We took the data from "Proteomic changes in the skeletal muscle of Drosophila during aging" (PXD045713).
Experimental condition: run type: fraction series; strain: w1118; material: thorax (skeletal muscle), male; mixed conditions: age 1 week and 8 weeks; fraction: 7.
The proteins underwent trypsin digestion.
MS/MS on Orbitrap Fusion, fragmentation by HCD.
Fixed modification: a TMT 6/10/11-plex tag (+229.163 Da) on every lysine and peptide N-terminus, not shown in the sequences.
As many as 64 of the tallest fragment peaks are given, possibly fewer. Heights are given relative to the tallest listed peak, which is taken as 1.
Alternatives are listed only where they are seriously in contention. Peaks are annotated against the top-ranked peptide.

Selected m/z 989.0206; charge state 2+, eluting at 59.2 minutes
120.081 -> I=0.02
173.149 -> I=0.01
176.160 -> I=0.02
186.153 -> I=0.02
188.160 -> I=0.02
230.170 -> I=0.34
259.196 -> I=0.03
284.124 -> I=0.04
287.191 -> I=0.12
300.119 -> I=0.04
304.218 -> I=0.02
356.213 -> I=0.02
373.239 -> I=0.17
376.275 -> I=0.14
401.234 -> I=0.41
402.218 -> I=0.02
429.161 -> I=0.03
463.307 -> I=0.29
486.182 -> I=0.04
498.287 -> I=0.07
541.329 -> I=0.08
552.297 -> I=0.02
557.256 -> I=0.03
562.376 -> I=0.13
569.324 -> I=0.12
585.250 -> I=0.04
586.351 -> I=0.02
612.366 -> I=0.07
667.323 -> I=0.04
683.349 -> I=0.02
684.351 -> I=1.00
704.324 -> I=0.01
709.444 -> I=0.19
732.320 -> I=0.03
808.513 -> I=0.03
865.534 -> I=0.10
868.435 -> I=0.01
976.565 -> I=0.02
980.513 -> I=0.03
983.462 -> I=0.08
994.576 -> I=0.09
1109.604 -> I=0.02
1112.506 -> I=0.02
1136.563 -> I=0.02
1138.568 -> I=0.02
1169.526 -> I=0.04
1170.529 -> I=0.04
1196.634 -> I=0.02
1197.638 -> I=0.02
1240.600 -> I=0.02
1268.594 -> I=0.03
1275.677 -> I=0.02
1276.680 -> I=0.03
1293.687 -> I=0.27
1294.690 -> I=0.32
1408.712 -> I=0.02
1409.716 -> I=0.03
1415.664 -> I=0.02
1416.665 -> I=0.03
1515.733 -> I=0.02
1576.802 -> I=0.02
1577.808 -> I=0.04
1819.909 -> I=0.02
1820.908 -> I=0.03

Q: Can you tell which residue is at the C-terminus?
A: K (lysine).

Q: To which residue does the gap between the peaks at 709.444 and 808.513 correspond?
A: Observed difference: 99.069. Matching residue: valine (V). Residue mass: 99.068.

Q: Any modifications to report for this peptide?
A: No reportable modification.

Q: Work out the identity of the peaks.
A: y1 376.275; y2 463.307; y3 562.376; y4 709.444; y5 808.513; y6 865.534; y7 994.576; y8 1109.604; y9 1196.634; y10 1293.687; y11 1408.712; y13 1576.802; b1 287.191; b2 401.234; b3 498.287; b4 569.324; b5 684.351; b7 868.435; b8 983.462; b9 1112.506; b10 1169.526; b11 1268.594; b12 1415.664; y7-18 976.565; y10-18 1275.677; b4-17 552.297; b5-17 667.323; a1 259.196; a2 373.239; a4 541.329; a11 1240.600; precursor-17^2 980.513; int. PAD 284.124; int. DPS 300.119; int. PSDE 429.161; int. PSDEG 486.182; int. PSDEGV 585.250; imm(F) 120.081; tag ion 230.170; b10 isotope 1170.529; y9 isotope 1197.638; y10-18 isotope 1276.680; y10 isotope 1294.690; y11 isotope 1409.716; b12 isotope 1416.665; y13 isotope 1577.808

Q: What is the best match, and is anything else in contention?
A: GNPADPSDEGVFVSK
Reliability: 99%